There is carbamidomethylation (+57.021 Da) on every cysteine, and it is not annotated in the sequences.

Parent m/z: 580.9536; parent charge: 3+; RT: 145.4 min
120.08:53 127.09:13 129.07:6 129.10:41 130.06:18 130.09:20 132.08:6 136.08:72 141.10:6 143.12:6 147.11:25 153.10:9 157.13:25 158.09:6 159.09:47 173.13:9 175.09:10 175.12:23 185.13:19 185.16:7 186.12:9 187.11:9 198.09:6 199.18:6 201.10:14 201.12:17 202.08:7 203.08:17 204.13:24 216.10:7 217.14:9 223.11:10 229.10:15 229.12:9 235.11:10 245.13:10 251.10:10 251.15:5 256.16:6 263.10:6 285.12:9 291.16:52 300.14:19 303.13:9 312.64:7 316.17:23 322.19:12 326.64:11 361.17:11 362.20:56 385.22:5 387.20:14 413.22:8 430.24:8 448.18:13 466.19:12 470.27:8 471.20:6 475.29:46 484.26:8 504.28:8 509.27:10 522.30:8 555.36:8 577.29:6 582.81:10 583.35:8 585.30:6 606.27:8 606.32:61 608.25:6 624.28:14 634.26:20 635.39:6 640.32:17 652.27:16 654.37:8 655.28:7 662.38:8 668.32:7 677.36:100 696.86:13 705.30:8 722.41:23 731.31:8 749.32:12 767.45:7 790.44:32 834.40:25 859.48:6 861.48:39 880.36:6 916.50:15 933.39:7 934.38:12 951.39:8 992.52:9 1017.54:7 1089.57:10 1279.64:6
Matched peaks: 677.36 [y7]; 136.08 [imm(Y)]; 606.32 [y6]; 362.20 [y4]; 291.16 [y3]; 159.09 [imm(W)]; 475.29 [y5]; 129.10 [y1-H2O]; 861.48 [y9]; 790.44 [y8]; 147.11 [y1]; 157.13 [int(AI-CO)]; 204.13 [y2]; 316.17 [int(MAI)]; 634.26 [b5-H2O]; 130.09 [y1-NH3]; 300.14 [int(PMA)]; 185.13 [int(AI)]; 203.08 [int(MA)]; 652.27 [b5]; 229.10 [int(PM)]; 201.10 [int(PM-CO)]; 624.28 [a5]; 387.20 [int(MAIA)]; 448.18 [b4-H2O]; 749.32 [b6]; 466.19 [b4]; 934.38 [b8-NH3]; 245.13 [int(ML)]; 251.10 [b2]; 175.09 [int(MA-CO)]; 223.11 [a2]; 1089.57 [y11]; 186.12 [y2-H2O]; 187.11 [y2-NH3]; 992.52 [y10]; 303.13 [int(SNT)]; 217.14 [int(ML-CO)]; 285.12 [int(SNT-H2O)]; 731.31 [b6-H2O]; 413.22 [int(PMAI)]; 484.26 [int(PMAIA)]; 951.39 [b8]; 933.39 [b8-H2O]; 216.10 [int(NT)]; 202.08 [int(SN)]; 256.16 [int(AIA)]; 198.09 [int(NT-H2O)]; 880.36 [b7]
Likeliest peptide: YSNTWPMAIAMLASGK
Match probability: 0.99
Other candidates: none
Elemental formula: C78H121N19O22S2
Calculated monoisotopic mass: 1739.8375 Da
Precursor mass error: +0.8 ppm
Explained intensity: 66%
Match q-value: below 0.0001
From protein: Sorbitol dehydrogenase (SORD, A0A671VAM2)
Location: 297-312
Protein's organism: Sparus aurata
Residues whose order the peaks leave open: Y1-S2, N3-T4

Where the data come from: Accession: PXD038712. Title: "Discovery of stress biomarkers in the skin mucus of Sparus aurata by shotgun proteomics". In terms of species, the sample is from Sparus aurata. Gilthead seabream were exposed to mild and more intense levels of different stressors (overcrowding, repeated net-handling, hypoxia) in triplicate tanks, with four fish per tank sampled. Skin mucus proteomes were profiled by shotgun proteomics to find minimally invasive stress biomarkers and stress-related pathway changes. Sample conditions: material: skin mucus; treatment: hypoxia. Digested with trypsin. Data were collected on Q Exactive.